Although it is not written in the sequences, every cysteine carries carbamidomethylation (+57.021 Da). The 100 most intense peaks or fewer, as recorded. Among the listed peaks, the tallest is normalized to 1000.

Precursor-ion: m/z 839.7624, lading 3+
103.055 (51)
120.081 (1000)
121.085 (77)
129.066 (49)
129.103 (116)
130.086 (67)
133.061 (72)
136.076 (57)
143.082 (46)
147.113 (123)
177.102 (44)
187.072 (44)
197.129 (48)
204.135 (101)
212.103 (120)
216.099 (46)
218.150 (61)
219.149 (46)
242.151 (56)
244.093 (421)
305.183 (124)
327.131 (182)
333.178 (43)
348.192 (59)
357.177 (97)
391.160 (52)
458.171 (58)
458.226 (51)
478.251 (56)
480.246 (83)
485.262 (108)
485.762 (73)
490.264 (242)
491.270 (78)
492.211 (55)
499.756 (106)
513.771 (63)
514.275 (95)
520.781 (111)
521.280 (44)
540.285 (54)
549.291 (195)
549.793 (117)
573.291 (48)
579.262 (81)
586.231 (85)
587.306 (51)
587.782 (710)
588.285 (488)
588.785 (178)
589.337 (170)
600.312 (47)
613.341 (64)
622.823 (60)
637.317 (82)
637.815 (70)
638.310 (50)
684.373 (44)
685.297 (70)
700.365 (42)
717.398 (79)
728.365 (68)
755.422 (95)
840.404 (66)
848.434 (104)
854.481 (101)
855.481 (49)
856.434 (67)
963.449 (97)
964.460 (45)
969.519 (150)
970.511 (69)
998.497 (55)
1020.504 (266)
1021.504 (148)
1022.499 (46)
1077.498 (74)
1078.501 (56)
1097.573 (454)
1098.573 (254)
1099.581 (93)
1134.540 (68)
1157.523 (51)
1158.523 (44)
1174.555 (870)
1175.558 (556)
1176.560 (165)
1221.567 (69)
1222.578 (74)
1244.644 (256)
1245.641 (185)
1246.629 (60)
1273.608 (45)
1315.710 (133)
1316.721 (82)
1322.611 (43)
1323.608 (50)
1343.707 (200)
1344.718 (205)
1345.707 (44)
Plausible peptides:
* AAVGASRAAVDAGFVPNDMQVGQTGK: almost certain, 99%
Modifications: none | Formula: C106H173N33O36S | Error: +8.4 ppm | Explained intensity: 82% | From protein: Electron transfer flavoprotein subunit alpha, mitochondrial (ETFA, P13804) | Protein's organism: Homo sapiens | Precursor neutral mass: 2516.265 Da
Peak labels: F immonium (120.081), F immonium+i (121.085), internal-GA (129.066), y1-H2O (129.103), y1-NH3 (130.086), b2 (143.082), y1 (147.113), internal-DA (187.072), internal-VP (197.129), y2 (204.135), internal-PN (212.103), internal-GAS (216.099), b3 (242.151), internal-DAG (244.093), y3 (305.183), internal-PND (327.131), internal-AAVD (357.177), internal-DAGF (391.160), internal-PNDM (458.171), b11(2+) (485.262), b11(2+)+i (485.762), y5 (490.264), y5+i (491.270), b12(2+) (520.781), b12(2+)+i (521.280), b13-H2O(2+) (540.285), b13(2+) (549.291), b13(2+)+i (549.793), y11-NH3(2+) (579.262), internal-PNDMQ (586.231), y11(2+) (587.782), y11(2+)+i (588.285), y11(2+)+2i (588.785), y6 (589.337), b7 (613.341), b14(2+) (622.823), y12(2+) (637.317), y12(2+)+i (637.815), b8 (684.373), internal-PNDMQV (685.297), y7-NH3 (700.365), y7 (717.398), b9 (755.422), y8 (848.434), b10 (854.481), b10+i (855.481), y9 (963.449), y9+i (964.460), b11 (969.519), y10 (1077.498), y10+i (1078.501), b13 (1097.573), b13+i (1098.573), b13+2i (1099.581), y11-NH3 (1157.523), y11-NH3+i (1158.523), y11 (1174.555), y11+i (1175.558), y11+2i (1176.560), b14 (1244.644), b14+i (1245.641), y12 (1273.608), a15 (1315.710), a15+i (1316.721), b15 (1343.707), b15+i (1344.718)

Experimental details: The sample analysed here came from Homo sapiens. Conditions of this sample: method: Q Exactive, LC-MS/MS. Method used for fragmentation: HCD.